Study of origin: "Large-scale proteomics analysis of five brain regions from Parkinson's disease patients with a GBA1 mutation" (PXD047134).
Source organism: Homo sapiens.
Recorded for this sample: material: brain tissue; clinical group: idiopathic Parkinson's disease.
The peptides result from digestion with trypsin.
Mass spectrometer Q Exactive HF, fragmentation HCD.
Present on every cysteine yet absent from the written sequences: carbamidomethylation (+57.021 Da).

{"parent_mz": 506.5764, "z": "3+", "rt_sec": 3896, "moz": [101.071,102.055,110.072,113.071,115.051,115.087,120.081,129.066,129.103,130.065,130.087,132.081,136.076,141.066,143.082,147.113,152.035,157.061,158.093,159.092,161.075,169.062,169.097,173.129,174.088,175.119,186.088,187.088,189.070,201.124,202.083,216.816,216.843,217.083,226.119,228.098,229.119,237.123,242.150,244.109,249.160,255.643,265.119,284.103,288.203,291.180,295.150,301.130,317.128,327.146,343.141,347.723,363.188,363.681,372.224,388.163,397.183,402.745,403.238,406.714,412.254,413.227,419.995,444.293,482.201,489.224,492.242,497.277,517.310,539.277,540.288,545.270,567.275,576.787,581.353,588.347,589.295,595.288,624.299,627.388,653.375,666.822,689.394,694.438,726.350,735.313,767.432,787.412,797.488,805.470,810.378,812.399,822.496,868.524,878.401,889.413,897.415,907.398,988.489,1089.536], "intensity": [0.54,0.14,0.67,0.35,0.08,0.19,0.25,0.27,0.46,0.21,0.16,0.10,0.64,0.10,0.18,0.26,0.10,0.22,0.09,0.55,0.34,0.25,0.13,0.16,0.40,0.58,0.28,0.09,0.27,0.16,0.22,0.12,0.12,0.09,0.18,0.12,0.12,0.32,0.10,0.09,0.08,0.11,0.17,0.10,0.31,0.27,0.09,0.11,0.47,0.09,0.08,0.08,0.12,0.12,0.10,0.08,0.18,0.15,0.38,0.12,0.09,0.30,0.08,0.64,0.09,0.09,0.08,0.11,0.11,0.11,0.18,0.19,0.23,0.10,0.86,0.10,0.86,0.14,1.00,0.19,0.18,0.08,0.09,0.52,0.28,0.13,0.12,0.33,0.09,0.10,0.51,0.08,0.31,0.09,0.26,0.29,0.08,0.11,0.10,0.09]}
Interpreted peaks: 589.30 y5, 110.07 immonium H, 136.08 immonium Y, 175.12 y1, 159.09 immonium W, 101.07 immonium Q, 889.41 y7, 186.09 b2, 726.35 y6, 169.06 b2-17, 545.27 y9^2, 102.06 immonium E, 363.68 y6^2, 988.49 y8, 295.15 y5^2, 1089.54 y9, 158.09 a2, 666.82 y11^2, 492.24 y4
Top candidate: GQGWTVYHPTSER (confidence 0.99)
Cleavages seen: 8 of 12 | From protein: Serine/threonine-protein kinase WNK2 (WNK2, Q9Y3S1) | Protein positions: 2074-2086 | Protein's organism: Homo sapiens
Probably mixed in: NSWGGFSEK (2+, m/z 506.23): 147.11 y1, 202.08 b2, 363.19 y3, 388.16 b3, 567.28 y5, 624.30 y6, 810.38 y7, 897.42 y8